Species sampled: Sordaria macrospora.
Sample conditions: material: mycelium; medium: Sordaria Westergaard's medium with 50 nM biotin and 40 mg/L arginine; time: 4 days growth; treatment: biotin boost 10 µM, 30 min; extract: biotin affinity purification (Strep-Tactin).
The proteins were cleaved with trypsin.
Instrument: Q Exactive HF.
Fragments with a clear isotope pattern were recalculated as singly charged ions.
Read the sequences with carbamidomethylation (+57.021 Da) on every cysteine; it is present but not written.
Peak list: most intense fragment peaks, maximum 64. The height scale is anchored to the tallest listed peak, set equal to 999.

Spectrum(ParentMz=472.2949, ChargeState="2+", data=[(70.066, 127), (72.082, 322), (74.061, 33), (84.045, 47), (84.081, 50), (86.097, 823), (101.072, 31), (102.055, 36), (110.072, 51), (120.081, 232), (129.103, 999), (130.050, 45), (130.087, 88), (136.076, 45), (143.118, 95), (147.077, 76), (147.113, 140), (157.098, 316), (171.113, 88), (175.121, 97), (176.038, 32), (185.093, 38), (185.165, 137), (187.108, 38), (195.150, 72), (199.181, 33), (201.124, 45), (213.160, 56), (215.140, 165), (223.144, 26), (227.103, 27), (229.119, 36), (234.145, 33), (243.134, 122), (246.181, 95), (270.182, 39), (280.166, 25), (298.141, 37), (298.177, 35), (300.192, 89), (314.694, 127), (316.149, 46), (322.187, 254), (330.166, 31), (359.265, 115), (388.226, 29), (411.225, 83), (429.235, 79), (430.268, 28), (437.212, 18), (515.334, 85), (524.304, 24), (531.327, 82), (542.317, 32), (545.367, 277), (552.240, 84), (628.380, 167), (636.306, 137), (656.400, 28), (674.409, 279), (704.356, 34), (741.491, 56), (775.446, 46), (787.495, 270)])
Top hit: GVLESVLVK
Reliability: very high, 99%
Monoisotopic mass: 942.5750 Da
Intensity explained: 64%
Cleavages seen: 6 of 8
From protein: T-complex protein 1 subunit alpha (SMACR_01159, A0A8S8ZE46)
Position in protein: 204-212
Taxon: Sordaria macrospora
Precursor neutral mass: 942.575 Da
Peak labels:
y1	147.113
y2	246.181
y3	359.265
y5	545.367
y6	674.409
y7	787.495
b2	157.098
b3	270.182
y1-NH3	130.087
y6-H2O	656.400
a2	129.103
int(VL-CO)	185.165
int(SV)	187.108
int(VL)	213.160
int(LE-CO)	215.140
int(LE)	243.134
int(ESV-H2O)	298.141
int(SVL)	300.192
int(ESV)	316.149
int(LES)	330.166
int(VLES)	429.235
Imm-V	72.082
Imm-E-H2O	84.045
Imm-K-NH3	84.081
Imm-L/I	86.097
Imm-E	102.055